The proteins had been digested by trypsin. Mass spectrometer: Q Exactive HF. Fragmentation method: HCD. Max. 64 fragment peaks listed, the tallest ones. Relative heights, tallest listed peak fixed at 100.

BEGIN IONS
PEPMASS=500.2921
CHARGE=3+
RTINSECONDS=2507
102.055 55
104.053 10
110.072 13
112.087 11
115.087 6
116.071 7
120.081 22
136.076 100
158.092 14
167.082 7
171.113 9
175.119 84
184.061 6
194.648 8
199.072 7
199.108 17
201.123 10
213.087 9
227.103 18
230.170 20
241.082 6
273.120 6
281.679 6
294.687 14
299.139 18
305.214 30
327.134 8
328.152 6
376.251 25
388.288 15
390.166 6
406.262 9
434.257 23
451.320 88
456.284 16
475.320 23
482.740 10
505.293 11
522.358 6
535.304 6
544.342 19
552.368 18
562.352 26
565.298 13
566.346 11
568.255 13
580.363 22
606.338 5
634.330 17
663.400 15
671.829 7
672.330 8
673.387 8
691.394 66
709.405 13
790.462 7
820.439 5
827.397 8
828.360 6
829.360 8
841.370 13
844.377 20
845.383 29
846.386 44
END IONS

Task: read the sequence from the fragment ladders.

The precursor's neutral mass is 1497.854 Da, given m/z 500.2921 and charge 3+.

y ladder, starting at 19.018 for water plus a proton, read from the C-terminus:
y1 451.320: +432.302 = K(+304.21)
y2 580.363: +129.043 = E
y3 709.405: +129.042 = E
Last y ion to whole peptide (MH+): 789.46 = a gap of unknown composition

The b-ion series, read from the N-terminus, with a start of 1.007 (one proton):
b1 376.251: +375.244 = A with the terminal +304.21
b2 475.320: +99.069 = V
b3 562.352: +87.032 = S
b4 691.394: +129.042 = E
b5 790.462: +99.068 = V
Step from the final b ion to the whole peptide (MH+ - H2O): 690.39 = a gap of unknown composition

Record: peptide (+304.21)-AVSEVEEK(+304.21), matched; mass 1497.854 Da, calculated.

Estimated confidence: very strong, 99%
What each peak is: 102.055 = E immonium, 281.679 = y2-H2O++, 305.214 = cleaved tag, 376.251 = b1+, 451.320 = y1+, 475.320 = b2+, 544.342 = b3-H2O+, 562.352 = b3+, 580.363 = y2+, 663.400 = a4+, 673.387 = b4-H2O+, 691.394 = b4+, 709.405 = y3+, 790.462 = b5+